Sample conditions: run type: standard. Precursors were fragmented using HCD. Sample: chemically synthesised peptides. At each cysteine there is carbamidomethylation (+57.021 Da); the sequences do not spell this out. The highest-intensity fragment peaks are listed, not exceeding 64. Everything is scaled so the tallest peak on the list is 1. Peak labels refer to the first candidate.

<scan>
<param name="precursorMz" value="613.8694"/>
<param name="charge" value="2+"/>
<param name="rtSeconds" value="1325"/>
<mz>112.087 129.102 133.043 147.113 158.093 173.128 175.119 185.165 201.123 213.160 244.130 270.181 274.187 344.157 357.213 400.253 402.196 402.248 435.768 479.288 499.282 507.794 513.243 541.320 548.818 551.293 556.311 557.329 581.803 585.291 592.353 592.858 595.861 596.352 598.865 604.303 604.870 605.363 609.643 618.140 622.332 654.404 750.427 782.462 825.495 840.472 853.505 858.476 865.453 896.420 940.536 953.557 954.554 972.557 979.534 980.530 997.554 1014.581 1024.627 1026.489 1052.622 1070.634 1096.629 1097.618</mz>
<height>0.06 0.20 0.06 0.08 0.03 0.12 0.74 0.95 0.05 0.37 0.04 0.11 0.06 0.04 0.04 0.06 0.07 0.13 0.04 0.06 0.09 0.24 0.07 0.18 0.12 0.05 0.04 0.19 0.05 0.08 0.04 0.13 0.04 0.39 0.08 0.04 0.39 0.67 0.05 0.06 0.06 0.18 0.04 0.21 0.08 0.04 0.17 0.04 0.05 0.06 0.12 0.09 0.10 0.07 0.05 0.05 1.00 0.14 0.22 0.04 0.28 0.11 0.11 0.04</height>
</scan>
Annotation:
y1 175.12
y2 274.19
y3 402.25
y6²⁺ 400.25
y7²⁺ 435.77
y8²⁺ 479.29
y9 1014.58
y9²⁺ 507.79
y10²⁺ 557.33
b2 213.16
b3 270.18
b4 357.21
b6 556.31
b8 825.50
b9 953.56
b10 1052.62
y1-NH3 158.09
y4-NH3 541.32
y5-NH3 654.40
y6-NH3 782.46
y7-NH3 853.51
y8-NH3 940.54
y9-NH3 997.55
y9-NH3²⁺ 499.28
y10-NH3 1096.63
y10-NH3²⁺ 548.82
a2 185.17
a10 1024.63
prec-H2O²⁺ 604.87
prec-NH3²⁺ 605.36
int VGS 244.13
int GSAQ 344.16
imm. R-NH3 112.09
b9 iso1 954.55
Peptide: LVGSAQIRQVR (99%)
Chemical formula: C52H95N19O15; Calculated monoisotopic mass: 1225.7255 Da; Precursor error: -1.0 ppm; Share of listed intensity explained: 76%; Bond coverage: 9 of 10; Measured neutral mass: 1225.724 Da